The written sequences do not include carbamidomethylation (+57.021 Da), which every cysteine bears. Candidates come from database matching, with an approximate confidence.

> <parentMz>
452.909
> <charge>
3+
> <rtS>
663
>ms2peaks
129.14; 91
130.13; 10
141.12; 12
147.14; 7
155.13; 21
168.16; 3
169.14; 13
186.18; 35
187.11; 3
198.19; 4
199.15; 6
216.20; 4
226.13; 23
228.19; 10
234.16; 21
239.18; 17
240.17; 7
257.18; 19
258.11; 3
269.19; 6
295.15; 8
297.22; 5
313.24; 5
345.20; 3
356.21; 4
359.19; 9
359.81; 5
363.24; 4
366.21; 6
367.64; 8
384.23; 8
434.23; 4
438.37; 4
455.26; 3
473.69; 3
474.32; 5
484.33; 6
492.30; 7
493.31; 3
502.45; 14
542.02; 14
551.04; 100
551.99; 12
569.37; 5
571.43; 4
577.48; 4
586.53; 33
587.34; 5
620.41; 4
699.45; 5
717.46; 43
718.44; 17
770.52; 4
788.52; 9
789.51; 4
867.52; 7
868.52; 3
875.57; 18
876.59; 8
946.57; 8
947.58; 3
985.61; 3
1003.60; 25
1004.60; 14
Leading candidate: GKAPGASAPKEESK, very high, 99%
Modifications: none
Share of listed intensity explained: 73%
Bonds covered: 12 of 13
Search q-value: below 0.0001
Organism: Toxoplasma gondii
Observed mass: 1355.705 Da
Explained peaks: [(147.14, "y1"), (234.16, "y2"), (363.24, "y3"), (492.30, "y4"), (620.41, "y5"), (717.46, "y6"), (359.19, "y6²⁺"), (788.52, "y7"), (875.57, "y8"), (438.37, "y8²⁺"), (946.57, "y9"), (1003.60, "y10"), (502.45, "y10²⁺"), (551.04, "y11²⁺"), (586.53, "y12²⁺"), (186.18, "b2"), (257.18, "b3"), (569.37, "b7"), (216.20, "y2-H2O"), (345.20, "y3-H2O"), (699.45, "y6-H2O"), (770.52, "y7-H2O"), (985.61, "y10-H2O"), (542.02, "y11-H2O²⁺"), (168.16, "b2-H2O"), (169.14, "b2-NH3"), (239.18, "b3-H2O"), (129.14, "y1-H2O or b3²⁺"), (718.44, "y6 M+1"), (789.51, "y7 M+1"), (876.59, "y8 M+1"), (947.58, "y9 M+1"), (1004.60, "y10 M+1")]

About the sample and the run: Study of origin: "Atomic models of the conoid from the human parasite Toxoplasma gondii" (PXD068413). The origin of the sample is Toxoplasma gondii. Digest: trypsin. The mass spectrometer used for acquisition was Orbitrap Eclipse. The fragment scans are low resolution (about ±0.5 m/z).